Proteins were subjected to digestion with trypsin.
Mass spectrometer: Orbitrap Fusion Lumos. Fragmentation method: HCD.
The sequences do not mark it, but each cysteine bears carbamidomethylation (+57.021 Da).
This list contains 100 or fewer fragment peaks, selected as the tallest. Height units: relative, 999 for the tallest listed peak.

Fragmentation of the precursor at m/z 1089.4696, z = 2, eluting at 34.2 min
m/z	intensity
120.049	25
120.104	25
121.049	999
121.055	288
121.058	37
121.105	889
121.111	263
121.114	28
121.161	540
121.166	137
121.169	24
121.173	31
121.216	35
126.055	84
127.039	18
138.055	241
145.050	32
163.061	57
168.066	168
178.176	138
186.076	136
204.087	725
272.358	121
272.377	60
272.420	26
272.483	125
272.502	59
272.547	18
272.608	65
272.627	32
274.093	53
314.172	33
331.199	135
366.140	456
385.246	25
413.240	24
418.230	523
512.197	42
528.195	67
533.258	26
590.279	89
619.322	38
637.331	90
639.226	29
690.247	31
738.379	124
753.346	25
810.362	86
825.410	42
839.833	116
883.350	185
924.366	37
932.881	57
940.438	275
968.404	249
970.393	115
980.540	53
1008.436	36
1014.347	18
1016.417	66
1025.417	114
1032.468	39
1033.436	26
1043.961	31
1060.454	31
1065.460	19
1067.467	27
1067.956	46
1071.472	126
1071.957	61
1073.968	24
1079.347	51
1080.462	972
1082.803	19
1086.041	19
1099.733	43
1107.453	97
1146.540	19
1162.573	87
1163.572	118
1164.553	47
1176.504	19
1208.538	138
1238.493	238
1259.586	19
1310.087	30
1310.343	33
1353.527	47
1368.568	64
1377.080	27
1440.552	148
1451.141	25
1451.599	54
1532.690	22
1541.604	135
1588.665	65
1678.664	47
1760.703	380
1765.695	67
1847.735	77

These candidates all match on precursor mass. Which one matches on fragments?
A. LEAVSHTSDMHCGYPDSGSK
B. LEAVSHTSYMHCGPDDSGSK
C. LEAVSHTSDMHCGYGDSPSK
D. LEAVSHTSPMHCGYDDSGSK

Select C (LEAVSHTSDMHCGYGDSPSK).

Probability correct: 99%
Matched peaks: 331.20: y(3), 418.23: y(4), 533.26: y(5), 590.28: y(6), 753.35: y(7), 810.36: y(8), 970.39: y(9), 1107.45: y(10), 1238.49: y(11), 1353.53: y(12), 1440.55: y(13), 1541.60: y(14), 1678.66: y(15), 839.83: y(15)^2, 1765.70: y(16), 883.35: y(16)^2, 932.88: y(17)^2, 968.40: y(18)^2, 314.17: b(3), 413.24: b(4), 637.33: b(6), 738.38: b(7), 825.41: b(8), 940.44: b(9), 1071.47: b(10), 1208.54: b(11), 1368.57: b(12), 1588.67: b(14), 1760.70: b(16), 1847.74: b(17), 924.37: b(17)^2, 1016.42: b(19)^2, 619.32: b(6)-18, 385.25: a(4), 1080.46: p-18^2